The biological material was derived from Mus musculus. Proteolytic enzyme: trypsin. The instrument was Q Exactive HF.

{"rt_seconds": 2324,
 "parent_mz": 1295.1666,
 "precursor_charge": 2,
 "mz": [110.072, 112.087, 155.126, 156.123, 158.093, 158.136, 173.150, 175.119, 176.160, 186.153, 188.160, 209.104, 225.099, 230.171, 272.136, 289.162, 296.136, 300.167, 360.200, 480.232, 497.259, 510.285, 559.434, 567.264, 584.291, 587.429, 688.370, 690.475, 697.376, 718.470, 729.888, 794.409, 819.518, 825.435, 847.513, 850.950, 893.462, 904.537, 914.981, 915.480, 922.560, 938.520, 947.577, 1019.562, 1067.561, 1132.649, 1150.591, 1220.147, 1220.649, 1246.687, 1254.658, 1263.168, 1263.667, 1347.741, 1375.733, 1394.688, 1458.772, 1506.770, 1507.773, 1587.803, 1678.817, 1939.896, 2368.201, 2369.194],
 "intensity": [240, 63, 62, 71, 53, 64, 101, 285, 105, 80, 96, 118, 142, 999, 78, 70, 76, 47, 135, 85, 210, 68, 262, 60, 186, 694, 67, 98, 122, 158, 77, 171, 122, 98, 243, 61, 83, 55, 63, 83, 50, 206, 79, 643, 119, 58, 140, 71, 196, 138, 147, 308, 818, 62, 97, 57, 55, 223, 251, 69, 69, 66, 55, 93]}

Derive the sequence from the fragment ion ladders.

The precursor's neutral mass is 2588.319 Da, given m/z 1295.1666 and charge 2+.

From the C-terminus, the y series, with water plus one proton (19.018) as its origin:
y1 175.119: +156.101 = R
y2 289.162: +114.043 = N
y3 360.200: +71.038 = A
y4 497.259: +137.059 = H
y5 584.291: +87.032 = S
y6 697.376: +113.085 = L/I
y7 825.435: +128.059 = Q
y8 938.520: +113.085 = L/I
y9 1067.561: +129.041 = E
What remains between the final y ion and the whole peptide (MH+)? 1521.76 = an unread stretch

From the N-terminus, the b series, with one proton (1.007) as its origin:
b1 587.429: +586.422 = K(+229.16) with the terminal +229.16
b2 718.470: +131.041 = M
b3 847.513: +129.043 = E
b4 904.537: +57.024 = G
b5 1019.562: +115.025 = D
b6 1132.649: +113.087 = L/I
b7 1246.687: +114.038 = N
b8 1375.733: +129.046 = E

The complement of y 1067.561 lies 147.04 from b 1375.733: M(+15.99)

Matched peptide: [TMT6plex]-K[TMT6plex]MEGDLNEM[Oxidation]EIQLSHANR. Calculated mass: 2588.309 Da. Note that the steps do not separate L from I.

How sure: 99%
Fragment ions:
* 230.17 = whole tag
* 1263.67 = precursor-CH4SO 2+ M+1
* 587.43 = b1
* 1019.56 = b5
* 1263.17 = precursor-CH4SO 2+
* 175.12 = y1
* 559.43 = a1
* 1507.77 = y13-CH4SO M+1
* 847.51 = b3
* 110.07 = imm(H)
* 1506.77 = y13-CH4SO
* 497.26 = y4
* 938.52 = y8
* 584.29 = y5
* 718.47 = b2
* 225.10 = int. SH
* 1150.59 = y10-CH4SO
* 1246.69 = b7
* 360.20 = y3
* 697.38 = y6
* 819.52 = a3
* 1067.56 = y9
* 209.10 = int. HA
* 690.48 = a2
* 825.44 = y7
* 1375.73 = b8
* 480.23 = y4-NH3
* 272.14 = y2-NH3
* 296.14 = int. SHA
* 289.16 = y2
* 1587.80 = b10-CH4SO
* 1678.82 = y15-CH4SO
* 112.09 = imm(R-NH3)
* 1347.74 = a8
* 567.26 = y5-NH3
* 1132.65 = b6
* 1458.77 = b9-CH4SO
* 904.54 = b4
* 158.09 = y1-NH3